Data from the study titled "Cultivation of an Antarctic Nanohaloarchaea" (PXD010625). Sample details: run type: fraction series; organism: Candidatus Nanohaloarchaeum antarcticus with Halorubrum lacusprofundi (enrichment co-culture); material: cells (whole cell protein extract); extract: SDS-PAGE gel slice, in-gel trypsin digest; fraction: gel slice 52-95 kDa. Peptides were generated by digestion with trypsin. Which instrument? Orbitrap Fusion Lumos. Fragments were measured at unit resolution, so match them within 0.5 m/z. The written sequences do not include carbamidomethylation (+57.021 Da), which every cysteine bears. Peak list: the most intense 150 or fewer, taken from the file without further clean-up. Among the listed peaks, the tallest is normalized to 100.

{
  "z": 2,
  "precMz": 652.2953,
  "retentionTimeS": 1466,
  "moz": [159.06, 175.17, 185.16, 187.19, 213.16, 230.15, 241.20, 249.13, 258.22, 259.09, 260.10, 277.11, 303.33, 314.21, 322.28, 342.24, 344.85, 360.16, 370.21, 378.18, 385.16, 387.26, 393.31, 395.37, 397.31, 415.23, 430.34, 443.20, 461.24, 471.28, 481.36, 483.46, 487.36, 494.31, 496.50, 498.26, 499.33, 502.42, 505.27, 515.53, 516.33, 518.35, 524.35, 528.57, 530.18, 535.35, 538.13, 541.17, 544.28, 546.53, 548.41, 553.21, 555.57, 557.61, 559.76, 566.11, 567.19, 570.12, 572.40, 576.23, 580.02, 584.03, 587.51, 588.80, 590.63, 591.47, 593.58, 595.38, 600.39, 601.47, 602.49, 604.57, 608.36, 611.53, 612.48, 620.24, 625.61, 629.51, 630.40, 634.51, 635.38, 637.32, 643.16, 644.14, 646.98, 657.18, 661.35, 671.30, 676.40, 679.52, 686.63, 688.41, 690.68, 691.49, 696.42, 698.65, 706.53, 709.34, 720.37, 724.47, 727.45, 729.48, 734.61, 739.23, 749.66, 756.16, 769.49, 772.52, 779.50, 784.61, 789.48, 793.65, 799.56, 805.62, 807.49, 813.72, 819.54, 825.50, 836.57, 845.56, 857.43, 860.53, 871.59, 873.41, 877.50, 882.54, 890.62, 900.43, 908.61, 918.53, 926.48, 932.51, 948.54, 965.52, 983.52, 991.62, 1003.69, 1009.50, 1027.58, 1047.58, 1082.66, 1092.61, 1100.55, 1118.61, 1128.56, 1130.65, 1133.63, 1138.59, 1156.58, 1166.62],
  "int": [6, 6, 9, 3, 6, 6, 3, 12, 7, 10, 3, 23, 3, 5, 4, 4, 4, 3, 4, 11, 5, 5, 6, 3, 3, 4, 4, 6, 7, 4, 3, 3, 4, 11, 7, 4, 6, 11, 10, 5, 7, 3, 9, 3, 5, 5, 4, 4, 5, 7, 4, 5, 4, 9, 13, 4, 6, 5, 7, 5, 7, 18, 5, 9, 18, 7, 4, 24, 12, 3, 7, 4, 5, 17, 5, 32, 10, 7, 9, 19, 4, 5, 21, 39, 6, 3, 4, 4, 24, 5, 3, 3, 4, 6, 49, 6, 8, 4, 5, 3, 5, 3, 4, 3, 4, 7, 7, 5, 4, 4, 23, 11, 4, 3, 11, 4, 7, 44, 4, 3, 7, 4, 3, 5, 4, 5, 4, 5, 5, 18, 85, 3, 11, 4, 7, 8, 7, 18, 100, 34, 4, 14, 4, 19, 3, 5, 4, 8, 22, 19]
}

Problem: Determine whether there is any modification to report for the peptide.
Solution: Yep: oxidation on M1.

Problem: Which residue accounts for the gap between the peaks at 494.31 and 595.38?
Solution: The step is 101.07; threonine (T) has residue mass 101.05 and matches it.

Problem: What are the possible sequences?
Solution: M[+15.9949]ETTETTTAFR (prob. 99%)

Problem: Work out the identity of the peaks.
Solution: 175.17 (y1); 249.13 (a2); 259.09 (b2-H2O); 277.11 (b2); 322.28 (y2); 360.16 (b3-H2O); 378.18 (b3); 393.31 (y3); 461.24 (b4-H2O); 494.31 (y4); 595.38 (y5); 608.36 (b5); 643.16 (p-H2O++); 644.14 (p-NH3++); 696.42 (y6); 709.34 (b6); 807.49 (y7-H2O); 825.50 (y7); 926.48 (y8); 1009.50 (y9-H2O); 1027.58 (y9); 1138.59 (y10-H2O); 1156.58 (y10)